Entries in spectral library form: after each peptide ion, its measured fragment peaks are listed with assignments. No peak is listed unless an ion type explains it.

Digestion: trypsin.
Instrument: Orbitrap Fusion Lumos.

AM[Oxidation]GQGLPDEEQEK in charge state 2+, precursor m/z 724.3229
129.102	3	y1-H2O
147.112	3	y1
155.081	6	b2-CH4SO
186.087	3	int. GQ
205.063	2	int. M[Oxidation]G
212.102	2	b3-CH4SO
213.086	2	int. PD
219.079	15	b2
243.108	4	int. GQG
258.107	2	int. EQ
258.144	3	y2-H2O
276.101	5	b3
276.155	2	y2
333.121	4	int. M[Oxidation]GQ
342.129	4	int. PDE
386.205	3	y3-H2O
387.189	4	y3-NH3
397.182	2	b5-CH4SO
404.157	2	b4
404.214	4	y3
461.182	2	b5
471.170	7	int. PDEE
510.266	12	b6-CH4SO
533.257	7	y4
546.266	5	a6
557.241	2	b6-NH3
574.264	2	b6
599.227	8	int. PDEEQ
644.288	2	y5-H2O
662.297	13	y5
728.271	8	int. PDEEQE
777.321	3	y6
856.366	4	y7-H2O
857.354	4	y7-NH3
874.376	100	y7
987.462	7	y8
1044.482	27	y9
1155.510	3	y10-NH3
1229.562	20	y11
Match probability: 99%